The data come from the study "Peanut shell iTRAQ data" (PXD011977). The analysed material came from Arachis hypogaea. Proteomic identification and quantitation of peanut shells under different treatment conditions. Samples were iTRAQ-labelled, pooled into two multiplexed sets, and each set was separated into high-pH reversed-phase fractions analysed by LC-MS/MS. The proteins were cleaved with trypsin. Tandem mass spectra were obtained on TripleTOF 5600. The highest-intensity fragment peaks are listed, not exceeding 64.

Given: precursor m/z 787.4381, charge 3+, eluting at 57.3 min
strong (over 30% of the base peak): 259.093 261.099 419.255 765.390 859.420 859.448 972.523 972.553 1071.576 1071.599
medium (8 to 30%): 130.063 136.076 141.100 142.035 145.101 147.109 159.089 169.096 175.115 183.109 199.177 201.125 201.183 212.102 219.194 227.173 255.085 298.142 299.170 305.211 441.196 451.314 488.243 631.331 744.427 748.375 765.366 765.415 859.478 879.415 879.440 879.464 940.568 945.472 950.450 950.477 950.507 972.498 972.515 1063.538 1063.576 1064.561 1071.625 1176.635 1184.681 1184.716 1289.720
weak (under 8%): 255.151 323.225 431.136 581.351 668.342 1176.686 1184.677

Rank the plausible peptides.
{"[iTRAQ8plex]-NPDIDLVLILANPATSFSR": "confident"}

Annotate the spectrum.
{"668.342": "y6", "765.390": "y7", "879.440": "y8", "950.477": "y9", "1063.538": "y10", "1176.635": "y11", "1289.720": "y12", "419.255": "b1", "631.331": "b3", "744.427": "b4", "859.448": "b5", "972.523": "b6", "1071.599": "b7", "1184.681": "b8", "748.375": "y7-NH3", "299.170": "internal LAN", "441.196": "internal PDID", "305.211": "whole tag"}

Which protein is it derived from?
AB hydrolase-1 domain-containing protein (Ahy_B06g084624, A0A444YSE6), residues 221 to 239; it is shared, with other genes numbering 1.

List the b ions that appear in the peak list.
b1, b3, b4, b5, b6, b7 and b8.

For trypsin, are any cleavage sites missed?
No missed cleavages.

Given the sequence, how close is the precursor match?
Against the calculated m/z of 787.4424, the error is -5.5 ppm.